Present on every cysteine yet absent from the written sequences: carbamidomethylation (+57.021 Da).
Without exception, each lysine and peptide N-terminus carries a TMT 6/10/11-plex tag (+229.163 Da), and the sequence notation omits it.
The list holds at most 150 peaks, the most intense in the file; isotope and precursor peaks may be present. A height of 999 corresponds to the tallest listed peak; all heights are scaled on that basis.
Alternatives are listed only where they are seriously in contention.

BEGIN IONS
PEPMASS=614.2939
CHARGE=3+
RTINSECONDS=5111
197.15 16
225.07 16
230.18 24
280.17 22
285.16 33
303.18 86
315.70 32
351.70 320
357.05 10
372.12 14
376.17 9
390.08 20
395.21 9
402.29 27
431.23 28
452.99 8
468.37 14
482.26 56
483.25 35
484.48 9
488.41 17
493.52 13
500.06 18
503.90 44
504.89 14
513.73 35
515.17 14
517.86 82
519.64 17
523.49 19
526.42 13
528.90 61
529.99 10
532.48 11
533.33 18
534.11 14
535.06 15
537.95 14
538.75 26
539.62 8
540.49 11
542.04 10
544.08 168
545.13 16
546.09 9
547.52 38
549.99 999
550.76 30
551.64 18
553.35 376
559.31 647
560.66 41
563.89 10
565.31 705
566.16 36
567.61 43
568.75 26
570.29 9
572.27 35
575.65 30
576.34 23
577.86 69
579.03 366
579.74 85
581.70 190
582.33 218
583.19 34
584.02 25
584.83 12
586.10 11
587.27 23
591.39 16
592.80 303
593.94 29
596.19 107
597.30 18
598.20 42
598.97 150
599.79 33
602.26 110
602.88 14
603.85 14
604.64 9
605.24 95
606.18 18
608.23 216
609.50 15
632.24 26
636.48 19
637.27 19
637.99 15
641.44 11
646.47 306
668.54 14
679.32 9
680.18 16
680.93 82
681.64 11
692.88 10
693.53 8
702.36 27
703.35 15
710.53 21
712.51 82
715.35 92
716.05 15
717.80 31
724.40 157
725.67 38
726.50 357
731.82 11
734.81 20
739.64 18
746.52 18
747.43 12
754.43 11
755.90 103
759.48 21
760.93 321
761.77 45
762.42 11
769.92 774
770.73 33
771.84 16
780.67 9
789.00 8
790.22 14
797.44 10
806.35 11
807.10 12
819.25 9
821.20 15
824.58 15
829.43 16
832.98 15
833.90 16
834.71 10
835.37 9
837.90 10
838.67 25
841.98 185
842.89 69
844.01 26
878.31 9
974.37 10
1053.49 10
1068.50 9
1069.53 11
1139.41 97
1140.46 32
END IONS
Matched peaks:
| m/z | ion |
|---|---|
| 303.18 | y2 |
| 549.99 | y4 |
| 1139.41 | y9 |
| 587.27 | b1 |
| 702.36 | b2 |
| 351.70 | b2(2+) |
| 402.29 | b3(2+) |
| 482.26 | b4(2+) |
| 517.86 | b5(2+) |
| 581.70 | b6(2+) |
| 646.47 | b7(2+) |
| 726.50 | b8(2+) |
| 769.92 | b9(2+) |
| 838.67 | b10(2+) |
| 285.16 | y2-H2O |
| 760.93 | b9-H2O(2+) |
| 559.31 | a1 or b10(3+) |
| 608.23 | precursor-H2O(3+) |
| 703.35 | b2+i |
| 1140.46 | y9+i |
Match: KDTCAQECSHF
How sure: 0.99
Alternative assignments: nothing close
Calculated mass: 1839.8649 Da
Error: -2.8 ppm
Bond coverage: 10 of 10
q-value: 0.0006
From protein: Integrin beta-1 (Itgb1, P49134)
Location: 659-669
Organism: Rattus norvegicus
Observed mass: 1839.860 Da

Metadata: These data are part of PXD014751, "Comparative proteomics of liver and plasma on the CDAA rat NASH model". The sample was obtained from Rattus norvegicus. Sample conditions: strain: Han Wistar (RjHan:WI); time: 12 weeks on diet; diet: CDAA and CSAA animals mixed in one TMT plex. Cleavage enzyme: trypsin. Setup: Orbitrap Fusion Lumos, CID. MS2 resolution: low (0.5 m/z tolerance).